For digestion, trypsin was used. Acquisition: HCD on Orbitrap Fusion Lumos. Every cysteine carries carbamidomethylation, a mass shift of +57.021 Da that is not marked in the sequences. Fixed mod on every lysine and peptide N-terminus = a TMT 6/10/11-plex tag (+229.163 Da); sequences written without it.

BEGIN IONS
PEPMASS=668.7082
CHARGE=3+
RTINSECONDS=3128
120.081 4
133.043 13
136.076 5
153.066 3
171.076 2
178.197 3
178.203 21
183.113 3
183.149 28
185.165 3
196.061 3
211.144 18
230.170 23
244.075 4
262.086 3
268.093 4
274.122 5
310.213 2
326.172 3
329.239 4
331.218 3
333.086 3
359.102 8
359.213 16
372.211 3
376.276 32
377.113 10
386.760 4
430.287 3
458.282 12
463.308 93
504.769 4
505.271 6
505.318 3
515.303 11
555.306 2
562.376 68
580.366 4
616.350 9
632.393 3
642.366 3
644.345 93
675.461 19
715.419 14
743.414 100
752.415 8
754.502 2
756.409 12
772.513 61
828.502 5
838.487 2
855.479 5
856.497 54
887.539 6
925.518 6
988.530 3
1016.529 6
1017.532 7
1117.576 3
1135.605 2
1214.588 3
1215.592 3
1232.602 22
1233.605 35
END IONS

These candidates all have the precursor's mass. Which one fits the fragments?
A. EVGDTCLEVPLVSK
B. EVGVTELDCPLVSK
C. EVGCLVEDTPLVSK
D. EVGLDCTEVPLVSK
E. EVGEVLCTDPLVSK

Selected: E, EVGEVLCTDPLVSK. Matched b and y ions by option: 10 for A, 11 for B, 11 for C, 11 for D and 16 for E.

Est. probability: 99%
Labelled peaks: y1+ (376.276), y2+ (463.308), y3+ (562.376), y4+ (675.461), y5+ (772.513), y5++ (386.760), y6+ (887.539), b1+ (359.213), b2+ (458.282), b3+ (515.303), b4+ (644.345), b5+ (743.414), b6+ (856.497), b7+ (1016.529), b8+ (1117.576), b9+ (1232.602), y5-H2O+ (754.502), b6-H2O+ (838.487), b9-H2O+ (1214.588), a1+ (331.218), a2+ (430.287), a4+ (616.350), a5+ (715.419), a6+ (828.502), a7+ (988.530), PL-CO internal (183.149), PL internal (211.144), CT-H2O internal (244.075), CT internal (262.086), LC internal (274.122), PLV internal (310.213), DPL internal (326.172), CTD-H2O internal (359.102), CTD internal (377.113), C(cam) immonium (133.043), whole tag (230.170), b7+ isotope (1017.532), b9-H2O+ isotope (1215.592)